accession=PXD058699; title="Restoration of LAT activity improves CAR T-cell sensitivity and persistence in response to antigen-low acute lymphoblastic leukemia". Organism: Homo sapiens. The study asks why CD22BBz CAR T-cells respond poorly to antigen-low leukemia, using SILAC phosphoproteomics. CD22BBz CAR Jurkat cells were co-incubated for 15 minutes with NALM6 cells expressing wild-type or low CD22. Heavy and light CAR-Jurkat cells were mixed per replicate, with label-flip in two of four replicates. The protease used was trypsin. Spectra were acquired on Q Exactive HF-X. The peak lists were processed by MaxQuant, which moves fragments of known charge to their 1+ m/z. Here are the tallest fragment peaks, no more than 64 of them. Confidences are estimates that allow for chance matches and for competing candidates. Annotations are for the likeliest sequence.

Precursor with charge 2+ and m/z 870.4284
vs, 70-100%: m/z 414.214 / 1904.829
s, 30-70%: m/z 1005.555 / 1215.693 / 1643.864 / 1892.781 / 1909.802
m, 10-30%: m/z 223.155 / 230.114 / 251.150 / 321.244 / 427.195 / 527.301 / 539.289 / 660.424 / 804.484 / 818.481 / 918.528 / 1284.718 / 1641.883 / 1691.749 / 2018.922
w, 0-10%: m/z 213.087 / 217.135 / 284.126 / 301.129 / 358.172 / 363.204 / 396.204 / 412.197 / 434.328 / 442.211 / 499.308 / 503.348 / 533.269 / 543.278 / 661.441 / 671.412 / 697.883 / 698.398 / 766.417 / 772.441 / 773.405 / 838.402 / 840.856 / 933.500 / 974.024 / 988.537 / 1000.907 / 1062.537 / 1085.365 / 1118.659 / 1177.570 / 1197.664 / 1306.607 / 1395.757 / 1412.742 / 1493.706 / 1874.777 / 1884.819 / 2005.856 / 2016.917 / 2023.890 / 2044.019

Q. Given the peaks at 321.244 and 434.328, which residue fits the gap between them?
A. The peaks are 113.084 apart, matching leucine or isoleucine (L/I) with residue mass 113.084.

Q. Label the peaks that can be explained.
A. y3 +GIK(+4.03) at 321.24 | y4 +L at 434.33 | y6 +PE at 660.42 | y8 +GS at 804.48 | y9 +N at 918.53 | y10 +S at 1005.56 | y12 +PI at 1215.69 | b2 +TQ at 230.11 | b3 +Q at 358.17 | y10-NH3 at 988.54 | y13-H3PO4 at 1284.72 | b2-NH3 at 213.09 | b4-H3PO4 at 427.20 | b8-H3PO4 at 838.40

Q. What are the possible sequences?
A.
1. TQQS(+79.97)PISNGSPELGIK(+4.03) 0.99

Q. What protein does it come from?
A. ETS-related transcription factor Elf-2 (ELF2, Q15723), residues 182 to 197.